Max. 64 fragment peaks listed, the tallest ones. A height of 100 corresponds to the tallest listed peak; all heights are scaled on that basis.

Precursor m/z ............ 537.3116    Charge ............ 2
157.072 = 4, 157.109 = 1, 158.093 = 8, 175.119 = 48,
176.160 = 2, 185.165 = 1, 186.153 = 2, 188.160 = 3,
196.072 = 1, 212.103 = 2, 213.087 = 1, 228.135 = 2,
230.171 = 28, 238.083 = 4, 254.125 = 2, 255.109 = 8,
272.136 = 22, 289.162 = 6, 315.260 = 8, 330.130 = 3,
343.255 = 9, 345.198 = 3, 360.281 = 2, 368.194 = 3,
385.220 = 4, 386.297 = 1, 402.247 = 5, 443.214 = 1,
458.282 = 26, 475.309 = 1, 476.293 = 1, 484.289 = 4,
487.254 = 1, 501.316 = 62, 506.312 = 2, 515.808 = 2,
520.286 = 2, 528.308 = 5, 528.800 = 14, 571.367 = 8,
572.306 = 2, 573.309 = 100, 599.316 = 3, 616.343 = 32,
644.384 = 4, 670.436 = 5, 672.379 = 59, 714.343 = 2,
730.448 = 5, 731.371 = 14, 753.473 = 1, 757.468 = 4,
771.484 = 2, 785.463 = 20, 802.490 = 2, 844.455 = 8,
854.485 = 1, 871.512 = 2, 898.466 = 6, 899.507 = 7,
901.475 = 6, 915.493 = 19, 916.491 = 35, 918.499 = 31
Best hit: [TMT6plex]-LDDVINR
How sure: confident, 99%
Formula: C43[13C]4H81N12[15N]O15
Cleavages seen: 6 of 6
Organism: Drosophila melanogaster
Neutral mass: 1072.609 Da
Order not fixed by the main ion series: none
Peak identities: y1 = 175.119, y2 = 289.162, y3 = 402.247, y4 = 501.316, y5 = 616.343, y6 = 731.371, b1 = 343.255, b2 = 458.282, b3 = 573.309, b4 = 672.379, b5 = 785.463, b6 = 899.507, y1-H2O = 157.109, y1-NH3 = 158.093, y2-NH3 = 272.136, y3-NH3 = 385.220, y4-NH3 = 484.289, y5-NH3 = 599.316, y6-NH3 = 714.343, a1 = 315.260, a4 = 644.384, a5 = 757.468, a6 = 871.512, precursor-H2O++ = 528.308, precursor-NH3++ = 528.800, int(IN) = 228.135, int(DDV) = 330.130, int(DDVI) = 443.214, cleaved tag = 230.171
Probably mixed in: [TMT6plex]-DLLVTER, 2+, precursor 537.82. Ions: b3 = 571.367, b4 = 670.436, y6 = 730.448, b5 = 771.484

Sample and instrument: The sample was taken from Drosophila melanogaster. Conditions of this sample: run type: fraction series; strain: w1118; material: thorax (skeletal muscle), male; mixed conditions: age 1 week and 8 weeks; fraction: 14. Proteins were digested with trypsin. Tandem mass spectra were obtained on Orbitrap Fusion by means of HCD fragmentation.